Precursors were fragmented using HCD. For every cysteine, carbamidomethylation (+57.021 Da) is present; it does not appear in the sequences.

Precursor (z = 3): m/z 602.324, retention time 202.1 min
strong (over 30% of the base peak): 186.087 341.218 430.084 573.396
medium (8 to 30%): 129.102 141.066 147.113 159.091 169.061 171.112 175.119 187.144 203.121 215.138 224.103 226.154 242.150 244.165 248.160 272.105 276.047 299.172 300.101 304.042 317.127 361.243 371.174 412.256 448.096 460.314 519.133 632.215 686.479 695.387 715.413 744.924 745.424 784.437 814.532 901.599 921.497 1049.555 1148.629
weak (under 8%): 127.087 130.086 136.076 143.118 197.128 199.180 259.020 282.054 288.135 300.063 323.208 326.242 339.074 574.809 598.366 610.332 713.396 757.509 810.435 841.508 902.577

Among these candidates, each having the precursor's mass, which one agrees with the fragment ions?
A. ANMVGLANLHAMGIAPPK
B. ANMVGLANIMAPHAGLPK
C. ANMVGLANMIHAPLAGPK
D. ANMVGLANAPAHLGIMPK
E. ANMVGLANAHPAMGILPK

A fits best. b and y ion matches: 15 for A, 11 for B, 10 for C, 10 for D and 10 for E.

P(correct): 99%
What each peak is: 147.113 y1, 244.165 y2, 341.218 y3, 171.112 y3++, 412.256 y4, 713.396 y7, 784.437 y8, 921.497 y9, 1148.629 y11, 610.332 y12++, 695.387 y14++, 744.924 y15++, 810.435 y16++, 186.087 b2, 317.127 b3, 129.102 y1-H2O, 130.086 y1-NH3, 226.154 y2-H2O, 323.208 y3-H2O, 169.061 b2-NH3, 300.101 b3-NH3, 242.150 int. GLA, 288.135 int. MVG, 299.172 int. LAN, 745.424 y15++ M+1